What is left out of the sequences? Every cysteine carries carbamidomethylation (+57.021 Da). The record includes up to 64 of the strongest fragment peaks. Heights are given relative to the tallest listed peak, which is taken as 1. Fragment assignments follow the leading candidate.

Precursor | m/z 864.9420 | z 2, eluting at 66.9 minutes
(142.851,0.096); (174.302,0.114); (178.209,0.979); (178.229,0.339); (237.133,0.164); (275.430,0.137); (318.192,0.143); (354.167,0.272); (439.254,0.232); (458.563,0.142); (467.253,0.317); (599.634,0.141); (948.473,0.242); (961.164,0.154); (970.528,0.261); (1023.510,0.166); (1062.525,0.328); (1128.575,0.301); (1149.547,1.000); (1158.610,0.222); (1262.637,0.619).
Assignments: y7 948.473 | y8 +N 1062.525 | y9 +S 1149.547 | y10 +L 1262.637 | b3 +(pyro)-QEL 354.167 | b4 +I 467.253 | a4 439.254
Likeliest peptide: (pyro)-QELILSNSEDK(gg)SIR
Certainty: 90%
Formula: C72H121N21O28
Share of listed intensity explained: 47%
Cleavages seen: 5 of 13
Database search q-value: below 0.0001
Precursor neutral mass: 1727.869 Da
Order taken from the database: Q1-L3, S8-R14

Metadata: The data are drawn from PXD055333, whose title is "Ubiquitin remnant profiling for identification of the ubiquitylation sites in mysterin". Organism(s): Homo sapiens. Enzyme: trypsin. Recorded with HCD fragmentation (instrument: Orbitrap Fusion Lumos).